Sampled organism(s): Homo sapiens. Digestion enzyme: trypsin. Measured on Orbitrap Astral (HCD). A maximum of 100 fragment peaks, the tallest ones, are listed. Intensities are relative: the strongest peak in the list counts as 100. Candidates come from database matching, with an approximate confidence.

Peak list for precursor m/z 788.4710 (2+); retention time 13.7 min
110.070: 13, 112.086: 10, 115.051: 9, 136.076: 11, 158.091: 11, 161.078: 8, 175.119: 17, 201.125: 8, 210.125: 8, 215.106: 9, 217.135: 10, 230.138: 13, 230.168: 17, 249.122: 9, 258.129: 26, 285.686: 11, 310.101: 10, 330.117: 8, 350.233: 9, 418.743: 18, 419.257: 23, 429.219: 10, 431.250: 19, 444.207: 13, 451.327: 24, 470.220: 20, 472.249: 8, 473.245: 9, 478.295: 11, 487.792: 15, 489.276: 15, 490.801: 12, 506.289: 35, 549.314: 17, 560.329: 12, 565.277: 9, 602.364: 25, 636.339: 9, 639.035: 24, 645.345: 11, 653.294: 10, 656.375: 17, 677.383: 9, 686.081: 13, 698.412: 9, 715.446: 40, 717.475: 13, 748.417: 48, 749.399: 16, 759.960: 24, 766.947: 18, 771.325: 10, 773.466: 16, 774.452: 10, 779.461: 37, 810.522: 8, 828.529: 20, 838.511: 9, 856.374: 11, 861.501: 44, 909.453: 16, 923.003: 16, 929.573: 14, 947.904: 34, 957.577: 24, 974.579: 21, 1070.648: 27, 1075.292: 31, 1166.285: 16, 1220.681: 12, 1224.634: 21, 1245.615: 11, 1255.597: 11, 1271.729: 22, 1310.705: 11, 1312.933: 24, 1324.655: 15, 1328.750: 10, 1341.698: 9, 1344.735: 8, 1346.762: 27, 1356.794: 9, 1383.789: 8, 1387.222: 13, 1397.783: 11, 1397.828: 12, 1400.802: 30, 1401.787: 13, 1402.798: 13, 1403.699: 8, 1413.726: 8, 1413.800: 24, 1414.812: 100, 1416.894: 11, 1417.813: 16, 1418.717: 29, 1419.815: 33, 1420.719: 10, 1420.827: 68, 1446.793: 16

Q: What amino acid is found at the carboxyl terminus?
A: The residue is arginine (R).

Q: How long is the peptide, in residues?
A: 12 residues in total.

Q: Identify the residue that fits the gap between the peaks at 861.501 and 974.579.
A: It works out to 113.078, which fits leucine or isoleucine (L/I) (residue mass 113.084).

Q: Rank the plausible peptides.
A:
1. (tmtpro)-NSLEILLGSIGR [0.99]

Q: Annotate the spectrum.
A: 112.086 = imm R-NH3, 158.091 = y1-NH3+, 175.119 = y1+, 419.257 = b1+, 472.249 = y5-NH3+, 478.295 = a2+, 489.276 = y5+, 506.289 = b2+, 602.364 = y6+, 698.412 = y7-NH3+, 715.446 = y7+, 748.417 = b4+, 779.461 = precursor-H2O++, 810.522 = y8-H2O+, 828.529 = y8+, 861.501 = b5+, 957.577 = y9+, 974.579 = b6+, 1070.648 = y10+

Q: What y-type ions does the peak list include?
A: y1, y5, y6, y7, y8, y9 and y10.

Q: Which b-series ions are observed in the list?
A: b1, b2, b4, b5 and b6.